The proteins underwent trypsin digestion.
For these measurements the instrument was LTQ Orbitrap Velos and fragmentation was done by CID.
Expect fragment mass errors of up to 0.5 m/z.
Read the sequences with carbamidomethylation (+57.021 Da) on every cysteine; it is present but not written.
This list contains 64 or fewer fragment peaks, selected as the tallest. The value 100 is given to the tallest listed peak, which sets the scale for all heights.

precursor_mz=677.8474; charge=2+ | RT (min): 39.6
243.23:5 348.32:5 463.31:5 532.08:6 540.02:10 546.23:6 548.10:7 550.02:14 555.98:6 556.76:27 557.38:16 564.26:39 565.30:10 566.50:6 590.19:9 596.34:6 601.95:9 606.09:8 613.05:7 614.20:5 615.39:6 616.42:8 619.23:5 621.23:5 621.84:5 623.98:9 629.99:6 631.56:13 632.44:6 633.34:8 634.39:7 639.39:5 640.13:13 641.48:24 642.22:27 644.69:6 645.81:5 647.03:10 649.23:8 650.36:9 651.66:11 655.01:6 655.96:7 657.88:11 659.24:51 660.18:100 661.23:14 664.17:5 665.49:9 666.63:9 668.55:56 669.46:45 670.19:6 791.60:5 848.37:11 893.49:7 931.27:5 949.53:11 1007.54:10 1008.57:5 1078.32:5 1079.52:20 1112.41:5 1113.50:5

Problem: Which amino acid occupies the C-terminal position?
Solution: Lysine (K).

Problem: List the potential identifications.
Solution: LEYTGIKSDGSGK
Probability correct: 0.99

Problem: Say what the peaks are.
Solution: b2 at 243.23; y4 at 348.32; y5 at 463.31; b5-H2O at 546.23; y11++ at 556.76; b5 at 564.26; b5 13C at 565.30; b6-H2O at 659.24; precursor-H2O++ at 668.55; y9 at 848.37; y10 at 949.53; b9 at 1007.54; b9 13C at 1008.57

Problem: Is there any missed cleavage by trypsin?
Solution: Missed cleavages: 1; C-terminal to K7.

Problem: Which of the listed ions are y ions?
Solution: y4, y5, y9, y10 and y11.

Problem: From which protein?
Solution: Outer surface protein A (ospA, Q09087), residues 145 to 157; the same sequence is also encoded elsewhere (other genes: 6).